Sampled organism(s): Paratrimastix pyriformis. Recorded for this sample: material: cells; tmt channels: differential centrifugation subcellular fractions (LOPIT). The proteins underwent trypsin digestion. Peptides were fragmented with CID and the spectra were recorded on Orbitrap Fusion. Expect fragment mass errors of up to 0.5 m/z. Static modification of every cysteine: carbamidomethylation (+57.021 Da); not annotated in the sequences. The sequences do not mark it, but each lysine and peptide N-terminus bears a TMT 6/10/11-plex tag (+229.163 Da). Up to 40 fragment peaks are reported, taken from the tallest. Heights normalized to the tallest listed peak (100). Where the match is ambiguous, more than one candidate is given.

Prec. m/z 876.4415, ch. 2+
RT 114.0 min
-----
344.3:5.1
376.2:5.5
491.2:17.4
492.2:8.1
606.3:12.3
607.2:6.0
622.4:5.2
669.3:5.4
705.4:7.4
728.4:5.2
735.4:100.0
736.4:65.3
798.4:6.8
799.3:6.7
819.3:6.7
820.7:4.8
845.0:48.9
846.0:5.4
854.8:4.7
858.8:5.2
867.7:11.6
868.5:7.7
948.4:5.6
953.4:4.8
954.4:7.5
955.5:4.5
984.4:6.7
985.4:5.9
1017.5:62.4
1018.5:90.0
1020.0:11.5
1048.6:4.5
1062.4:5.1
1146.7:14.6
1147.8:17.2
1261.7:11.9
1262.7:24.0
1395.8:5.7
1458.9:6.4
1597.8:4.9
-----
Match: GYATIPSQVDPVM[+15.9949]E
Assignment confidence: 90%
Molecular formula: C74[13C]4H123N16[15N]O26S
Precursor mass error: +1.9 ppm
Bond coverage: 5 of 13
From protein: Drug/Metabolite Transporter (PAPYR_8935, A0ABQ8UD29)
Location: 374-387
Precursor neutral mass: 1750.868 Da
Labelled peaks: 376.2: y3-H2O, 491.2: y4, 606.3: y5, 607.2: y5 isotope, 622.4: b4, 705.4: y6, 735.4: b5, 867.7: precursor-H2O++, 1017.5: y9, 1146.7: b9, 1261.7: b10